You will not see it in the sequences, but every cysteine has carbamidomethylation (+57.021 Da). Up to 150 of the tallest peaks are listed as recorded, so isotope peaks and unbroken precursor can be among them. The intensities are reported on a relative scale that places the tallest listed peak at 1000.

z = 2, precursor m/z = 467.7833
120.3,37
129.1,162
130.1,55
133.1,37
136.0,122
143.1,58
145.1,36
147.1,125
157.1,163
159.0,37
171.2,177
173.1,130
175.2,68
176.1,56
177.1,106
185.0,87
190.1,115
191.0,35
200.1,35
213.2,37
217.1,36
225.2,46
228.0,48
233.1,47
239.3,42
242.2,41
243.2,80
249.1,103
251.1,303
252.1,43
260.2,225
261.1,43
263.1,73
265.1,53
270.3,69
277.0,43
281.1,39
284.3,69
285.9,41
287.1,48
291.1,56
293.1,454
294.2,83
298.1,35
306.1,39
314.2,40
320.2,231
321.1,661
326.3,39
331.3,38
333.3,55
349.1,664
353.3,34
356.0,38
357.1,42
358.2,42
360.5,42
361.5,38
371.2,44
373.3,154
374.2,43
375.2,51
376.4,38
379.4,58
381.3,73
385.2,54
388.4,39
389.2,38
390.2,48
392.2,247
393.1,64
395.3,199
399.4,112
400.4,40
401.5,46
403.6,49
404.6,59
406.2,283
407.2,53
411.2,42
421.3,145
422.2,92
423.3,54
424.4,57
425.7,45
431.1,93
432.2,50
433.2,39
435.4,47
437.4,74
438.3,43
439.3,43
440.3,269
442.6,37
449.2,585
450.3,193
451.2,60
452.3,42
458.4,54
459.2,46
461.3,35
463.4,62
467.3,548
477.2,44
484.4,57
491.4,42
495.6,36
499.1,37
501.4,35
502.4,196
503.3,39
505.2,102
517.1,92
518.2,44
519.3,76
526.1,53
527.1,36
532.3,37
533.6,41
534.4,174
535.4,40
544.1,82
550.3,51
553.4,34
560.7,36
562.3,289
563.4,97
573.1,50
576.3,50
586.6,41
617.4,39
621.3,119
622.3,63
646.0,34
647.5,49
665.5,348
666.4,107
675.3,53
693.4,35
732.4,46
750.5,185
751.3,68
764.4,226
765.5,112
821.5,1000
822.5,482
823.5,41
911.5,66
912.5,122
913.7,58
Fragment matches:
147.1	y1
260.2	y2
373.3	y3
502.4	y4
665.5	y5
764.4	y6
821.5	y7
171.2	b2
270.3	b3
562.3	b5
675.3	b6
129.1	y1-H2O
143.1	a2
136.0	Y immonium
374.2	y3 M+1
503.3	y4 M+1
563.4	b5 M+1
666.4	y5 M+1
765.5	y6 M+1
822.5	y7 M+1
Shortlist: {"IGVYEIIK": 0.99}
Chemical formula: C45H75N9O12 | Theoretical neutral mass: 933.5535 Da | Error: -1.6 ppm | Matched intensity: 26% | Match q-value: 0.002 | Observed mass: 933.552 Da

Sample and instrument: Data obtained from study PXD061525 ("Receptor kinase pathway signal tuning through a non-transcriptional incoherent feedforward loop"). Sample species: Arabidopsis thaliana. The sample: treatment: CLE45 peptide; material: roots; dose: 20 nM; time: 3 h treatment; extract: anti-GFP immunoprecipitate, gel lane 15-250 kDa. The peptides result from digestion with trypsin. Spectra were acquired on Orbitrap Fusion. Fragments were measured at unit resolution, so match them within 0.5 m/z.